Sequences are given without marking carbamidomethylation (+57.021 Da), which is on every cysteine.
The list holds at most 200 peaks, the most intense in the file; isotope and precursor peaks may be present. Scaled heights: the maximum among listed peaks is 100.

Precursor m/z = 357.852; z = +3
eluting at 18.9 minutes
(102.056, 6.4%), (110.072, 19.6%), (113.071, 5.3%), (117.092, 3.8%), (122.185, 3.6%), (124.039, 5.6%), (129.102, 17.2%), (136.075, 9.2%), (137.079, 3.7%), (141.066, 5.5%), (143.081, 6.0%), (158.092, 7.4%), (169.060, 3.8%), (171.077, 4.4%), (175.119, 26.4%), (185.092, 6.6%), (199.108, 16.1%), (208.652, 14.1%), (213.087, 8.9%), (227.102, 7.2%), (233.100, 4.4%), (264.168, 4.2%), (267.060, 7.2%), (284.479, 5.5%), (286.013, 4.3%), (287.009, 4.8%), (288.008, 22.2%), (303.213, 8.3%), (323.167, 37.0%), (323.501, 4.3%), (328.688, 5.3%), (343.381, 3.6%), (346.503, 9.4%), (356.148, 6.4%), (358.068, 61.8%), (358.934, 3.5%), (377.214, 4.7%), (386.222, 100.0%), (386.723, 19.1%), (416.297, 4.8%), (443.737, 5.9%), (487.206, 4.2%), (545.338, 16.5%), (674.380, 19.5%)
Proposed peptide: NADPEELKR
Estimated confidence: 99%
Formula: C44H74N14O17 | Explained intensity: 52% | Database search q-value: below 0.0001 | Protein match: Collagen alpha-1(VII) chain (COL7A1, Q02388) | Position in protein: 177-185 | Taxon: Homo sapiens | Precursor neutral mass: 1070.534 Da | Order not shown by the fragments: N1-A2
Assignments: y6++ at 386.22, y1 at 175.12, y5 at 674.38, y6++ isotope at 386.72, y4 at 545.34, int. PE-CO at 199.11, y3++ at 208.65, int. DP at 213.09, y2 at 303.21, a2 at 158.09, int. PE at 227.10, int. DP-CO at 185.09, immonium E at 102.06, y7++ at 443.74, y5-H2O++ at 328.69, y3 at 416.30, y6-H2O++ at 377.21, y4-H2O++ at 264.17, b2-NH3 at 169.06

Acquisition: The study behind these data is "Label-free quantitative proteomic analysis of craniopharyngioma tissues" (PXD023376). Species of origin: Homo sapiens. Sample conditions: material: tumor tissue; clinical group: papillary craniopharyngioma. The enzyme used for digestion was trypsin. Tandem mass spectra were obtained on Q Exactive Plus by means of HCD fragmentation.